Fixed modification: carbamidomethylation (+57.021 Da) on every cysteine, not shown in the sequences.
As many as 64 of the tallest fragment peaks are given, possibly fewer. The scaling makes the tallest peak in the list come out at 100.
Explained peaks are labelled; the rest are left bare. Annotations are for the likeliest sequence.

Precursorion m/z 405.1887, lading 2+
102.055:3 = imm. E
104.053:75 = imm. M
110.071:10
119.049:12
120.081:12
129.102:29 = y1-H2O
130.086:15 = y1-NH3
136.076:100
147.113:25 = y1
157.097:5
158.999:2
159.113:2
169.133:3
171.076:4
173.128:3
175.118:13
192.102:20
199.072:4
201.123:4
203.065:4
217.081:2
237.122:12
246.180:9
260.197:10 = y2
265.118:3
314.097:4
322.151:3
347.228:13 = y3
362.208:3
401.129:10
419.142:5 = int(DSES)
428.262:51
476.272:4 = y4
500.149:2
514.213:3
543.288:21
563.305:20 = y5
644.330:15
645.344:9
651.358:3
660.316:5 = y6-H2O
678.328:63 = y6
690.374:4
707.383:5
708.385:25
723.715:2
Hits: {"MDSESLK": "99%"}
Modifications: none; Elemental formula: C32H56N8O14S; Error: -1.0 ppm; Share of listed intensity explained: 41%; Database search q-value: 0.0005; Measured neutral mass: 808.363 Da; Order not fixed by the main ion series: none

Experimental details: The analysed material came from Bacillus amyloliquefaciens. Proteolysis was carried out with trypsin. The measurements were made on Q Exactive.